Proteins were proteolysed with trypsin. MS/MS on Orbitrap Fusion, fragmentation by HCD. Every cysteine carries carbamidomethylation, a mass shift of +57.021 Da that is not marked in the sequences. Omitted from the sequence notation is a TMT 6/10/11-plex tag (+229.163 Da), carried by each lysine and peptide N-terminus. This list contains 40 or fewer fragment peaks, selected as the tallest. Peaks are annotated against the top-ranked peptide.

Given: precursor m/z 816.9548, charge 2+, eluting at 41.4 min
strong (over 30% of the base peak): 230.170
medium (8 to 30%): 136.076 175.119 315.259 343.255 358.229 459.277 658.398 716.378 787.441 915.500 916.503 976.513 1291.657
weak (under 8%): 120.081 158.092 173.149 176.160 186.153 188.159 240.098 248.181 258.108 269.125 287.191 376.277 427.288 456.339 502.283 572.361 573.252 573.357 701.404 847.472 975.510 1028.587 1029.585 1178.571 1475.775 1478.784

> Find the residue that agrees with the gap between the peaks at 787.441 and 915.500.
A residue mass of 128.059, that of glutamine (Q), matches the observed gap of 128.059.

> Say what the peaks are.
y1-NH3 158.092
y1 175.119
tag ion 230.170
a1 315.259
b1 343.255
b2 456.339
b4 658.398
b5 787.441
b6 915.500
y8 975.510
b7 1028.587
b7 isotope 1029.585

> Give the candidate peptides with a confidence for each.
1. ILSDEQLLSTER (confidence 0.99)

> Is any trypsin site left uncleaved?
It has none.

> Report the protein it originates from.
Shisa family member 6 (Shisa6, A0A8I6AEE6), residues 442 to 453; it is shared, with other genes numbering 1.

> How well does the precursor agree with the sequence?
m/z (calc) = 816.9539; error = +1.1 ppm.